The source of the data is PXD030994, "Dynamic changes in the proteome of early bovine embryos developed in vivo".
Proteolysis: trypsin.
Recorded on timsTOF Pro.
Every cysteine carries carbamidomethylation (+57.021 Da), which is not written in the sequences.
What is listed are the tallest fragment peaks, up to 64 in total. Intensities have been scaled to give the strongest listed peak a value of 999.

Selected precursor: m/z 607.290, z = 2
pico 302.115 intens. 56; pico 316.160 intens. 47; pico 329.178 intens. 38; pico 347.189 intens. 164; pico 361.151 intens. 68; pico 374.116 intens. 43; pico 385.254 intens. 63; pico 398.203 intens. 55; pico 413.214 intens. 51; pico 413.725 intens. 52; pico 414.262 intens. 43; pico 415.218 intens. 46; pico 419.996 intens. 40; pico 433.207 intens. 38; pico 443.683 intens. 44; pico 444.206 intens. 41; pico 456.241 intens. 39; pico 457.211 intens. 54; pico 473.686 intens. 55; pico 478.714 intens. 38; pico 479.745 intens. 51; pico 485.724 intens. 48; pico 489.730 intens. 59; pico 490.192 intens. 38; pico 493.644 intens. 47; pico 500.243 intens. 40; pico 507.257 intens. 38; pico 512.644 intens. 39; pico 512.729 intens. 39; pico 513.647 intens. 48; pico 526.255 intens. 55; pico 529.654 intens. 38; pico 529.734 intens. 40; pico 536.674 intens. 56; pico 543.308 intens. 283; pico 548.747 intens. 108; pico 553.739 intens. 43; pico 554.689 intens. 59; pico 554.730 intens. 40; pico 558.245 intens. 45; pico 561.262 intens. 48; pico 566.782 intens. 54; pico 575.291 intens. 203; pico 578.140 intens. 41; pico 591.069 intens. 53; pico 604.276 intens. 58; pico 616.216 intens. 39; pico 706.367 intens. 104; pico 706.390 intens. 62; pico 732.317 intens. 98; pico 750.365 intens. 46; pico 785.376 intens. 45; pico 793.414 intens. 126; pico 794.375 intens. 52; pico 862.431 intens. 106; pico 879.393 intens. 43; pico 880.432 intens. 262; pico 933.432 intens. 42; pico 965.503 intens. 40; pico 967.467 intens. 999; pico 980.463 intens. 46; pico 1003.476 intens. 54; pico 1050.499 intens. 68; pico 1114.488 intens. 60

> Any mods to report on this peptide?
Yes, record oxidation on M2.

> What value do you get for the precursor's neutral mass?
1212.565 Da, from (m/z − 1.00728) × 2.

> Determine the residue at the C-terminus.
Lysine, symbol K.

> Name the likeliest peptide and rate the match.
VM[Oxidation]SSSYPVEAK (very high, 99%)

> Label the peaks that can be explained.
967.467 y9 | 543.308 y5 | 880.432 y8 | 347.189 y3 | 793.414 y7 | 548.747 y10-H2O++ | 862.431 y8-H2O | 706.367 y6 | 1050.499 y10-CH4SO | 1114.488 y10 | 444.206 b5-CH4SO | 329.178 y3-H2O | 490.192 b5-H2O

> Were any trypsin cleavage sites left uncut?
None.

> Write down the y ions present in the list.
y3, y5, y6, y7, y8, y9 and y10.

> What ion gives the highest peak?
The identity of the m/z 967.467 peak is y9: the last 9 residues (SSSYPVEAK), charge 1+.